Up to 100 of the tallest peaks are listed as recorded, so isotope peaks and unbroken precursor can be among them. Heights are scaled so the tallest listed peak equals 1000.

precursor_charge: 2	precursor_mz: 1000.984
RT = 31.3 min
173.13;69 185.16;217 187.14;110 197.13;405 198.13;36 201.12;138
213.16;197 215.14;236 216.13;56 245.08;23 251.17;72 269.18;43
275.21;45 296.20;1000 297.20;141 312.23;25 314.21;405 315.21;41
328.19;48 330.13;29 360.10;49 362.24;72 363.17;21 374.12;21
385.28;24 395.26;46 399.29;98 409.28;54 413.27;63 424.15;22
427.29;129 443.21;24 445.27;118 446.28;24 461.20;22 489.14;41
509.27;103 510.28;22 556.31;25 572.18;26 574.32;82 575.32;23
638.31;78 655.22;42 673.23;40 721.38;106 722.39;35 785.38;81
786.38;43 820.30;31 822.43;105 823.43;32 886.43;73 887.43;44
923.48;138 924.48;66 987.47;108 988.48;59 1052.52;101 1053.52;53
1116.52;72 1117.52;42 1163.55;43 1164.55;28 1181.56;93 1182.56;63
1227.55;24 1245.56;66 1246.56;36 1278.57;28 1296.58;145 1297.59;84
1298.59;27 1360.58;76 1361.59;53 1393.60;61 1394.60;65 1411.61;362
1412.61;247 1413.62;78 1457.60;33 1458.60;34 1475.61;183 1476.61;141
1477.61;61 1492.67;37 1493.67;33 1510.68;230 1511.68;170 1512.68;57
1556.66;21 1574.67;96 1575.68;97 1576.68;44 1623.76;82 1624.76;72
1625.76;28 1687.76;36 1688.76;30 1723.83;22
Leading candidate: ITVLVDDEETTFEM(ox)SKK
ID confidence: 0.99
Modified residues: oxidation on M14
Molecular formula: C86H141N19O33S
Monoisotopic mass: 1999.9660 Da
Cleavages seen: 14 of 16
Observed mass: 1999.953 Da
Residues the ladder does not order: I1-T2
Peak labels:
mz,ion
296.20,b3-H2O
197.13,b2-H2O
314.21,b3
1411.61,y12-CH4SO
1412.61,y12-CH4SO M+1
215.14,b2
1510.68,y13-CH4SO
185.16,internal VL-CO
213.16,internal VL
1475.61,y12
1511.68,y13-CH4SO M+1
1296.58,y11-CH4SO
297.20,b3-H2O M+1
1476.61,y12 M+1
923.48,y8-CH4SO
201.12,internal TV
427.29,b4
445.27,y4-CH4SO
187.14,a2
987.47,y8
721.38,y6-CH4SO
822.43,y7-CH4SO
509.27,y4
1052.52,y9-CH4SO
399.29,a4
1575.68,y13 M+1
1574.67,y13
1181.56,y10-CH4SO
1297.59,y11-CH4SO M+1
574.32,y5-CH4SO
1623.76,y14-CH4SO
785.38,y6
638.31,y5
1413.62,y12-CH4SO M+2
1360.58,y11
886.43,y7
1116.52,y9
362.24,y3
1624.76,y14-CH4SO M+1
173.13,internal TV-CO
924.48,y8-CH4SO M+1
1245.56,y10
413.27,internal TVLV
1182.56,y10-CH4SO M+1
1477.61,y12 M+2
988.48,y8 M+1
1512.68,y13-CH4SO M+2
216.13,internal SK
409.28,b4-H2O
1361.59,y11 M+1
1053.52,y9-CH4SO M+1
360.10,internal DDE
328.19,internal LVD
275.21,y2
887.43,y7 M+1
1576.68,y13 M+2
786.38,y6 M+1
1117.52,y9 M+1
315.21,b3 M+1
489.14,internal DDEE
198.13,b2-H2O M+1
1687.76,y14
1246.56,y10 M+1
722.39,y6-CH4SO M+1
1458.60,y12-H2O M+1
1457.60,y12-H2O
823.43,y7-CH4SO M+1
1688.76,y14 M+1
330.13,internal VDD
1625.76,y14-CH4SO M+2
1298.59,y11-CH4SO M+2
312.23,internal VLV
446.28,y4-CH4SO M+1
443.21,internal LVDD
1227.55,y10-H2O
575.32,y5-CH4SO M+1
245.08,internal DE
424.15,internal FEM(ox)
510.28,y4 M+1
374.12,internal DEE
1556.66,y13-H2O
363.17,internal M(ox)SK

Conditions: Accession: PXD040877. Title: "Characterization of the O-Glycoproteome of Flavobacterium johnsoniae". Organism of origin: Flavobacterium johnsoniae UW101. Experimental condition: strain: UW101; material: soluble fraction; extract: SDS-PAGE gel bands, trypsin digest. The sample was digested using trypsin. Instrument for these spectra: Orbitrap Fusion Lumos.